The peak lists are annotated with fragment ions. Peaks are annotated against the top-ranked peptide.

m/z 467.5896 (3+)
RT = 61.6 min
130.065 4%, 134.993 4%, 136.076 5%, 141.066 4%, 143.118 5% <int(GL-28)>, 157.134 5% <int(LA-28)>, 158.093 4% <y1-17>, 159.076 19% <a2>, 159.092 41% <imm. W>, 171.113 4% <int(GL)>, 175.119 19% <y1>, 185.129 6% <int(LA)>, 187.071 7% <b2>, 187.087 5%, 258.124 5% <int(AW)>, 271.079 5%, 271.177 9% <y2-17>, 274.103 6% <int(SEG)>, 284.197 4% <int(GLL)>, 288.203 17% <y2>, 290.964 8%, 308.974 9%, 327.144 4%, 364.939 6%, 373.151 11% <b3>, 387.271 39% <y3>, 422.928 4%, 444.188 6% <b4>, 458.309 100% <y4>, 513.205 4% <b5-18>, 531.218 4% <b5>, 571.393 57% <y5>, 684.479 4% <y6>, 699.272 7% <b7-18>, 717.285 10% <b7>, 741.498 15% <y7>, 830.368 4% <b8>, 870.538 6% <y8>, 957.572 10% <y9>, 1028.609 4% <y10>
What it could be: {"DAWASEGLLAVLR": "firm, 99%"}
Modified residues: none; Chemical formula: C63H101N17O19; Calculated mass: 1399.7460 Da; Error: +0.7 ppm; Bonds covered: 11 of 12; Species: Homo sapiens; Stretches of unproven order: D1-A2

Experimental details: Source species: Homo sapiens. The proteins underwent trypsin digestion. Fragmentation technique: HCD.